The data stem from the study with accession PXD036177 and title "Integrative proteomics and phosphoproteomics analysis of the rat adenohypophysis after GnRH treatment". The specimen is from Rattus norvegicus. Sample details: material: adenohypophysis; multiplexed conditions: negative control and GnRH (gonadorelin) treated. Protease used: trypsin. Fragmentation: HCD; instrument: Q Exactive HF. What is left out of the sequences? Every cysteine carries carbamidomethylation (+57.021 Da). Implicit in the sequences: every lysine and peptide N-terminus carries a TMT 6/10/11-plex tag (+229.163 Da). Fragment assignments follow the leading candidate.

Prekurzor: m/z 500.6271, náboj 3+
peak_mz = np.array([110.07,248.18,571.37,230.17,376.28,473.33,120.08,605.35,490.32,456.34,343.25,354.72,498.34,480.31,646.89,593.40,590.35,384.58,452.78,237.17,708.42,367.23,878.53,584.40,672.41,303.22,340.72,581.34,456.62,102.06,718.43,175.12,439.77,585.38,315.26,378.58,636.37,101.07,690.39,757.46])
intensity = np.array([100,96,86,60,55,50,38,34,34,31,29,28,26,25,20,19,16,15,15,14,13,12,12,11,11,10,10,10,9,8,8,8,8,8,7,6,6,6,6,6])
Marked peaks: {"175.12": "y1 +R", "498.34": "y4 +PLL", "672.41": "y6 +SS", "343.25": "b1 +L", "456.34": "b2 +L", "584.40": "b3 +Q", "315.26": "a1", "101.07": "imm Q", "102.06": "imm E", "230.17": "whole tag"}
ID: LLQEDSSPLLR, probability 0.90
Modified residues: only the fixed ones; Chemical formula: C63[13C]4H115N16[15N]O21; Monoisotopic mass: 1498.8558 Da; Mass error: +2.4 ppm; Species: Rattus norvegicus; Residues the ladder does not order: E4-D5, P8-L10